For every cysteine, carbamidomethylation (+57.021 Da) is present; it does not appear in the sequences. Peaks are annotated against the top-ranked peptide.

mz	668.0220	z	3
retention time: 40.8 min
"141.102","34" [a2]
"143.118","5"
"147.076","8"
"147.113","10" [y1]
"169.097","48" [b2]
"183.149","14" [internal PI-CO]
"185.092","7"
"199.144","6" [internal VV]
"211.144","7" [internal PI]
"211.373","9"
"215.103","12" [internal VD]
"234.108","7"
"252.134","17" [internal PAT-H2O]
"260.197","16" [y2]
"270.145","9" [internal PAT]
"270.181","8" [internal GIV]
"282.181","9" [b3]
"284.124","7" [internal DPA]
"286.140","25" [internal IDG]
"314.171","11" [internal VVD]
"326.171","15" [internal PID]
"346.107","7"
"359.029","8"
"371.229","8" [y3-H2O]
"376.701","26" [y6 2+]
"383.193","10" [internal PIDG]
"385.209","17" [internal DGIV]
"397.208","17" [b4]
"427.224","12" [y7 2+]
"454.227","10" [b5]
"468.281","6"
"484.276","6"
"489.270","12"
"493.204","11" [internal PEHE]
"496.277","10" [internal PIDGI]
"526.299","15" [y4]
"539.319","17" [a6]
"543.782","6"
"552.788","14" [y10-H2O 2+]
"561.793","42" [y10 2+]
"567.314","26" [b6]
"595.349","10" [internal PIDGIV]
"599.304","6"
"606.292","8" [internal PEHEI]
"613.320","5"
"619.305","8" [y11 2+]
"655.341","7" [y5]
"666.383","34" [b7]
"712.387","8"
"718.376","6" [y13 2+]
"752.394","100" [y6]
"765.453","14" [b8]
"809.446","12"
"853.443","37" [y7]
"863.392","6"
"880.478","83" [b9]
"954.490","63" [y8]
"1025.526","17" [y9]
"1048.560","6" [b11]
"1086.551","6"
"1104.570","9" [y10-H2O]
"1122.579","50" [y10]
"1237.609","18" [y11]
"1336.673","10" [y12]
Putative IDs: {"APIDGIVVDPATTPEHEIK": "98%"}
Modifications: none
Chemical formula: C89H144N22O30
Precursor mass error: +1.1 ppm
Protein: Slr6042 protein (slr6042, Q6YRW2)
Taxon: Synechocystis sp.
Neutral mass: 2001.044 Da

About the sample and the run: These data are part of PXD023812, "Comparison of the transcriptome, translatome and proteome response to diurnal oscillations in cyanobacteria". Sample species: Synechocystis sp. PCC 6803 substr. GT-I. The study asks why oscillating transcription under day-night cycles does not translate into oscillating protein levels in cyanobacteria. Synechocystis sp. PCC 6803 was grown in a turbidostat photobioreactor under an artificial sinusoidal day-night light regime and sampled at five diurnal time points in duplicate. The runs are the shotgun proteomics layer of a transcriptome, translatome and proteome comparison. Experimental condition: strain: PCC 6803 substrain GT-I; material: cells; medium: BG-11; setting: turbidostat photobioreactor, artificial day-night light regime, 7% CO2. The digesting enzyme was trypsin. The instrument in this experiment was Q Exactive HF; ions were fragmented by HCD.